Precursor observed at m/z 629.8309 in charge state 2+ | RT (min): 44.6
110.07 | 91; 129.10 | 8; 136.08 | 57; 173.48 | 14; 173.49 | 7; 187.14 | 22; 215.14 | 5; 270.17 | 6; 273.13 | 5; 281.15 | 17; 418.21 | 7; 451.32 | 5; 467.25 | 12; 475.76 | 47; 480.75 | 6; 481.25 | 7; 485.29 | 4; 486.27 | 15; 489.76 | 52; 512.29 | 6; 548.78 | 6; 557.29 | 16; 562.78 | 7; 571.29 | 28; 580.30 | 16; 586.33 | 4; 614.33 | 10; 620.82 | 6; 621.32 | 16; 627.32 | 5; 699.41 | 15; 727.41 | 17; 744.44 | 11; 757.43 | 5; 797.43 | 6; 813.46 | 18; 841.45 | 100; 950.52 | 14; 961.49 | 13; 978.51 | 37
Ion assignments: y2 281.15 | y3 418.21 | b2 215.14 | b4 486.27 | b5 614.33 | b6 727.41 | b7 841.45 | b8 978.51 | b8²⁺ 489.76 | b9²⁺ 571.29 | b8-NH3 961.49 | b8-H2O²⁺ 480.75 | b8-NH3²⁺ 481.25 | b9-NH3²⁺ 562.78 | a2 187.14 | a5 586.33 | a6 699.41 | a7 813.46 | a8 950.52 | precursor-H2O²⁺ 620.82 | precursor-NH3²⁺ 621.32 | RQLN internal 512.29 | Imm-H 110.07 | Imm-Y 136.08
Candidates:
- TLDRQLNHYV [99%]
Calculated monoisotopic mass: 1257.6466 Da
Mass error: +0.5 ppm
Backbone bonds with an ion: 7 of 9
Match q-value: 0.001
Organism: Homo sapiens
Residues whose order the peaks leave open: T1-L2, D3-R4

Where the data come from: The sample material stems from Homo sapiens. Recorded for this sample: run type: fraction series; strain: SK-N-MC expressing HLA-A*02:01; material: cells; health: Ewing sarcoma; treatment: interferon gamma; dose: 100 IU/mL; time: 24 h; extract: HLA class I peptides (bb7.2 immunoprecipitation); fraction: 7. The peptides were analyzed without enzymatic digestion. Peptides were fragmented with HCD and the spectra were recorded on Orbitrap Fusion.